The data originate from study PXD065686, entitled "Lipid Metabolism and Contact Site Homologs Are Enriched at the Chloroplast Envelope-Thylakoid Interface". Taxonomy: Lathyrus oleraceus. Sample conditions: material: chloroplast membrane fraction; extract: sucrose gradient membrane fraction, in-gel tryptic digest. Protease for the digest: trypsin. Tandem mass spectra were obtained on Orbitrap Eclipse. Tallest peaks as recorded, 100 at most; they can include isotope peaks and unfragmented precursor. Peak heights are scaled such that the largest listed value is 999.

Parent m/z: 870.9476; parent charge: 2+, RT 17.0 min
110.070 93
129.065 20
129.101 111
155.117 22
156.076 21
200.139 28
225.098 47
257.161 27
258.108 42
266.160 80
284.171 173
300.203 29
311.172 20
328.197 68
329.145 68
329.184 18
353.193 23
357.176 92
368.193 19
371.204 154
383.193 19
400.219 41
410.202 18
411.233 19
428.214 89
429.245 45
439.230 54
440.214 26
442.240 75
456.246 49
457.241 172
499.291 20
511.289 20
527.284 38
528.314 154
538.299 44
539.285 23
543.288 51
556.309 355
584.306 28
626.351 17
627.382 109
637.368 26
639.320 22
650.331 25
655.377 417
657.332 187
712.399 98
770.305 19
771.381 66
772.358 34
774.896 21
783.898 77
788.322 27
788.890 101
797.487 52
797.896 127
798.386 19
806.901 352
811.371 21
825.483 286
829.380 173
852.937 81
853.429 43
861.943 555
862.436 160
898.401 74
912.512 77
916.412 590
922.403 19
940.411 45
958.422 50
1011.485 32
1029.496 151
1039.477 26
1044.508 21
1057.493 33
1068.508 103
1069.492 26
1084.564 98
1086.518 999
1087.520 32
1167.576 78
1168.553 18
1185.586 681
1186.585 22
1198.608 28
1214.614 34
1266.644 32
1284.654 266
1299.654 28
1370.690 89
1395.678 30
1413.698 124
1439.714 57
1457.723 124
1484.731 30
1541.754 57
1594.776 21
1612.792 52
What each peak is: 284.171 y2+, 371.204 y3+, 442.240 y4+, 543.288 y5+, 657.332 y6+, 772.358 y7+, 829.380 y8+, 916.412 y9+, 1029.496 y10+, 1086.518 y11+, 1185.586 y12+, 1284.654 y13+, 1413.698 y14+, 1484.731 y15+, 1541.754 y16+, 771.381 y16++, 1612.792 y17+, 806.901 y17++, 200.139 b2+, 257.161 b3+, 328.197 b4+, 457.241 b5+, 556.309 b6+, 655.377 b7+, 712.399 b8+, 825.483 b9+, 912.512 b10+, 1084.564 b12+, 1198.608 b13+, 1299.654 b14+, 650.331 b14++, 1370.690 b15+, 1457.723 b16+, 1594.776 b17+, 797.896 b17++, 129.101 y1-H2O+, 266.160 y2-H2O+, 353.193 y3-H2O+, 639.320 y6-H2O+, 811.371 y8-H2O+, 898.401 y9-H2O+, 1011.485 y10-H2O+, 1068.508 y11-H2O+, 1069.492 y11-NH3+, 1167.576 y12-H2O+, 1168.553 y12-NH3+, 1266.644 y13-H2O+, 1395.678 y14-H2O+, 798.386 y17-NH3++, 311.172 b4-NH3+, 439.230 b5-H2O+, 440.214 b5-NH3+, 538.299 b6-H2O+, 539.285 b6-NH3+, 637.368 b7-H2O+, 1439.714 b16-H2O+, 788.890 b17-H2O++, 300.203 a4+, 429.245 a5+, 528.314 a6+, 627.382 a7+, 797.487 a9+, 861.943 precursor-H2O++, 129.065 internal AG, 225.098 internal SH, 258.108 internal GAE, 329.145 internal AGAE, 357.176 internal GAEV, 110.070 imm H, 1087.520 y11+ 13C, 1186.585 y12+ 13C
Best hit: KAGAEVVGISGDNTASHK (0.99)
Modifications: none
Theoretical neutral mass: 1739.8802 Da
Mass error: +0.2 ppm
Intensity explained: 89%
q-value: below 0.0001
Taxon: Pisum sativum
Precursor neutral mass: 1739.881 Da